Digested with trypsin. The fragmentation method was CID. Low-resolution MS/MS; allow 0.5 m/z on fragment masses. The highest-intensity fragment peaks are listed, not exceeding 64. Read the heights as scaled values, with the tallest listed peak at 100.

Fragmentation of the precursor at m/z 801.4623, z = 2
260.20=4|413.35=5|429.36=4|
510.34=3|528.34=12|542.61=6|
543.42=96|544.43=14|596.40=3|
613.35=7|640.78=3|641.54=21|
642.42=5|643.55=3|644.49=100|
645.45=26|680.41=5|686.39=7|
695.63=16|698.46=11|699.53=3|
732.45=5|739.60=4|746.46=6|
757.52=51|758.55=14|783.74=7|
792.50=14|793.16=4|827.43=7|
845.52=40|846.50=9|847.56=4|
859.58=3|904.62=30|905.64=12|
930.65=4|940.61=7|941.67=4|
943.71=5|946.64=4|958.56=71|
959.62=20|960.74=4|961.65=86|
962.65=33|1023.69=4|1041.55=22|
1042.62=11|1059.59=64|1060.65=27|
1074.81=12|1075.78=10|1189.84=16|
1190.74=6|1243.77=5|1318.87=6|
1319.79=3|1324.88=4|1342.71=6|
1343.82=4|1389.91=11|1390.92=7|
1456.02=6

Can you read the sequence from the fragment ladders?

The precursor ion (m/z 801.4623, charge 2+) has a neutral mass of 1600.910 Da.

Take water plus a proton (19.018) as the start and read the y series from the C-terminus:
y2 260.20: +241.18 = tentatively K/Q + L/I, order unknown
y? 543.42: +283.22 = tentatively P + W, order unknown
y? 644.49: +101.07 = T
y? 757.52: +113.03 = L/I
y? 904.62: +147.10 = F
y? 961.65: +57.03 = G
y? 1074.81: +113.16 = L/I
y? 1189.84: +115.03 = D
y? 1318.87: +129.03 = E
y? 1389.91: +71.04 = A
Beyond the last y ion, up to the whole peptide (MH+): 212.01 = tentatively D + P, or L/I + V, order unknown

Reading the b ions from the N-terminus, with a proton (1.007) as the start:
b? 413.35: +412.34 = an unread stretch
b? 528.34: +114.99 = D
b? 641.54: +113.20 = L/I
b? 698.46: +56.92 = G
b? 845.52: +147.06 = F
b? 958.56: +113.04 = L/I
b? 1059.59: +101.03 = T
b? 1243.77: +184.18 = tentatively A + L/I, or P + S, order unknown
b? 1342.71: +98.94 = V
b? 1456.02: +113.31 = L/I
From the end of the b ladder to the whole peptide (MH+, less water): 127.89 = K/Q

From these steps alone: (212.01 Da)AEDLGFLT(184.18 Da)VL(K/Q). Leu and Ile weigh the same, so both are written L.

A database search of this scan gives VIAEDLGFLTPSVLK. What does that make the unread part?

VI accounts for the 212.01 gap (calc. 212.152).
PS accounts for the 184.18 gap (calc. 184.085).
Calculated mass 1600.908 Da; observed 1600.910 Da.

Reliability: 99%
Interpreted peaks:
y2: 260.20
y5: 543.42
y6: 644.49
y7: 757.52
y8: 904.62
y9: 961.65
y10: 1074.81
y11: 1189.84
y12: 1318.87
y13: 1389.91
y13++: 695.63
b4: 413.35
b5: 528.34
b6: 641.54
b7: 698.46
b8: 845.52
b9: 958.56
b10: 1059.59
b12: 1243.77
b13: 1342.71
b14: 1456.02
y4-NH3: 429.36
y7-H2O: 739.60
y9-H2O: 943.71
b5-H2O: 510.34
b7-H2O: 680.41
b8-H2O: 827.43
b9-H2O: 940.61
b10-H2O: 1041.55
b13-H2O: 1324.88
a6: 613.35
a9: 930.65
precursor-H2O++: 792.50
y5 isotope: 544.43
b6 isotope: 642.42
y6 isotope: 645.45
b7 isotope: 699.53
y7 isotope: 758.55
b8 isotope: 846.50
y8 isotope: 905.64
b9-H2O isotope: 941.67
b9 isotope: 959.62
y9 isotope: 962.65
b10-H2O isotope: 1042.62
b10 isotope: 1060.65
y10 isotope: 1075.78
y11 isotope: 1190.74
y12 isotope: 1319.79
b13 isotope: 1343.82
y13 isotope: 1390.92